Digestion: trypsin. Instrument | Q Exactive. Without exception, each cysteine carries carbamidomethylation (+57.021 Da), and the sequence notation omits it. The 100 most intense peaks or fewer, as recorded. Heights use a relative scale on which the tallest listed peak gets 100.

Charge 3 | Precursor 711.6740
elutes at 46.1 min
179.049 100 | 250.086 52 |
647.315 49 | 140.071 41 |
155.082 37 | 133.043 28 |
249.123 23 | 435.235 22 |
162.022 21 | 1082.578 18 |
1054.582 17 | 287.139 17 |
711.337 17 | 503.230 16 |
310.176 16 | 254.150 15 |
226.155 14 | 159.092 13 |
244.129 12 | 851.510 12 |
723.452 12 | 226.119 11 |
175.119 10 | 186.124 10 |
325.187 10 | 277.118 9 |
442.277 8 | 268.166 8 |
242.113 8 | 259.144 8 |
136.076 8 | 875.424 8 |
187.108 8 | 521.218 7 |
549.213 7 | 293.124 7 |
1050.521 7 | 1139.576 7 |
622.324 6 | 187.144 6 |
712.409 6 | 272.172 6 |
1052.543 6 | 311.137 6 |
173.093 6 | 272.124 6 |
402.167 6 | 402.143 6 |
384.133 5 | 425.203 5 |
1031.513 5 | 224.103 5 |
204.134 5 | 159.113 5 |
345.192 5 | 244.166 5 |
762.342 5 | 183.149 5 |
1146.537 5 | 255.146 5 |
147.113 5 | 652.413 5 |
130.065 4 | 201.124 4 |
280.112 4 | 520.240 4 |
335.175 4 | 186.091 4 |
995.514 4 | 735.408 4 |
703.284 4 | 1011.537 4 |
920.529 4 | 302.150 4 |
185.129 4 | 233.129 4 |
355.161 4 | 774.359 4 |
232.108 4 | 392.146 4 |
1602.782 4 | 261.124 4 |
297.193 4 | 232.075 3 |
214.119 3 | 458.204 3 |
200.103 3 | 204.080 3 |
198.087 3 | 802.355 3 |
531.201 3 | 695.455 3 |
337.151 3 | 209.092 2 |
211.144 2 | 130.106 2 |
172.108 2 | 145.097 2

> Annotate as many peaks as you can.
y1 +C 179.049
y2 +A 250.086
y5 +PGV 503.230
b2 +VS 187.108
b4 +VR 442.277
b6 +PL 652.413
b7 +A 723.452
b8 +Q 851.510
b9 +C 1011.537
b10 +A 1082.578
y2-H2O 232.075
b3-H2O 268.166
a2 159.113
a7 695.455
a10 1054.582
internal PGS-H2O 224.103
internal APG 226.119
internal PGS 242.113
internal PGV 254.150
internal FPG 302.150
internal PGVA 325.187
internal PGSC 402.143
internal PGSCF 549.213
immonium C(cam) 133.043

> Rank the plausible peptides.
VSVRPLAQCAPGSCFPGVAC
Est. probability: 99%

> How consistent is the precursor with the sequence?
Referenced to the computed m/z of 711.6728, the error is +1.7 ppm.

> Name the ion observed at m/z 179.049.
m/z 179.049 is due to y1, that is, the last residue (C), charge 1+.

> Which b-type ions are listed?
b2, b4, b6, b7, b8, b9 and b10.

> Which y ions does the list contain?
y1, y2 and y5.